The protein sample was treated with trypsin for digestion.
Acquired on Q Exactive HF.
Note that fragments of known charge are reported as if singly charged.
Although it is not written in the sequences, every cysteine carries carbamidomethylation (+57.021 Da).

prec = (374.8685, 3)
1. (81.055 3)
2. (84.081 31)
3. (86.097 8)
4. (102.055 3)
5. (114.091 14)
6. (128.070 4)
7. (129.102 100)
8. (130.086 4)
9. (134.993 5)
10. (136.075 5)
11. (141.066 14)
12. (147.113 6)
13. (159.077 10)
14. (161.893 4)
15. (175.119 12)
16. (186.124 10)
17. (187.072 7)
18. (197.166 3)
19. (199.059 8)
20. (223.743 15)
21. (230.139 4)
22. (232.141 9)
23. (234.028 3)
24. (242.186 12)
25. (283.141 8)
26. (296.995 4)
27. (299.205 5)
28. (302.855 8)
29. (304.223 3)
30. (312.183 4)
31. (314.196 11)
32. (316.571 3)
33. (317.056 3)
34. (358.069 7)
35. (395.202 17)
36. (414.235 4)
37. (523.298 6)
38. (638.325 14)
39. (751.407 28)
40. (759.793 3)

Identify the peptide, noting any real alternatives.
ADGKLDKYGR - 99%

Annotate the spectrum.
{"imm. K-NH3": 84.08, "y6": 751.41, "y3": 395.20, "y5": 638.33, "y1": 175.12, "a2": 159.08, "y2": 232.14, "imm. L/I": 86.10, "b2": 187.07, "y4": 523.30, "int GKL": 299.21, "imm. Y": 136.08, "int DGKL": 414.24}

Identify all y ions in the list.
y1, y2, y3, y4, y5 and y6.